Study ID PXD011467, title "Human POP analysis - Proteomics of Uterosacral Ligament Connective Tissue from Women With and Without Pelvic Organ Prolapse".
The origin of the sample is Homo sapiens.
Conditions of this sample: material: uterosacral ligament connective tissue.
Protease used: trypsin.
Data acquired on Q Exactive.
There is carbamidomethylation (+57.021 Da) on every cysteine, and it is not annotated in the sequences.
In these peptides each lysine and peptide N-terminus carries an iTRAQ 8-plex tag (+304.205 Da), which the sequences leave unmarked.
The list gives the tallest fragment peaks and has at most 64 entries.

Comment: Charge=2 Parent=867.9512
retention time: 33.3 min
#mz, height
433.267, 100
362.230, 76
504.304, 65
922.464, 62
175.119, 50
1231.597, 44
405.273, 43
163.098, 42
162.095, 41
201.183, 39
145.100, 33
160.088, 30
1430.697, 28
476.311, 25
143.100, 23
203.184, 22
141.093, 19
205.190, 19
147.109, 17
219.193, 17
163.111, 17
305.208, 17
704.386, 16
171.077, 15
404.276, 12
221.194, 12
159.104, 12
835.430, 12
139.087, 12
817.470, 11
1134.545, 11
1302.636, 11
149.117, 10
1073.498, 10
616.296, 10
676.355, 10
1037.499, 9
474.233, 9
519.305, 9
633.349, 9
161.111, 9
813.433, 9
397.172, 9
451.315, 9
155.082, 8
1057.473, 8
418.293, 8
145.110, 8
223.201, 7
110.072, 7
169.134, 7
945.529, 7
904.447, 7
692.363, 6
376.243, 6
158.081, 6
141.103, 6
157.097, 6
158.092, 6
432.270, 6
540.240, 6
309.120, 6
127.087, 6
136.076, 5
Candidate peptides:
1. GAAPPDSPVVYSDR, 99%
Formula: C69[13C]7H119N20[15N]O25 | Calculated mass: 1733.8891 Da | Mass error: -0.7 ppm | Intensity explained: 47% | Backbone bonds with an ion: 9 of 13 | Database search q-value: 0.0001 | Species: Homo sapiens | Observed mass: 1733.888 Da | Residues the ladder does not order: P8-V10, Y11-D13
Peak labels: 433.27 [b2], 362.23 [b1], 504.30 [b3], 922.46 [y8], 175.12 [y1], 1231.60 [y11], 405.27 [a2], 476.31 [a3], 835.43 [y7], 1134.55 [y10], 1302.64 [y12], 616.30 [y11 2+], 1037.50 [y9], 813.43 [b6], 397.17 [internal PPDS], 904.45 [y8-H2O], 158.09 [y1-NH3], 540.24 [y4], 136.08 [immonium Y]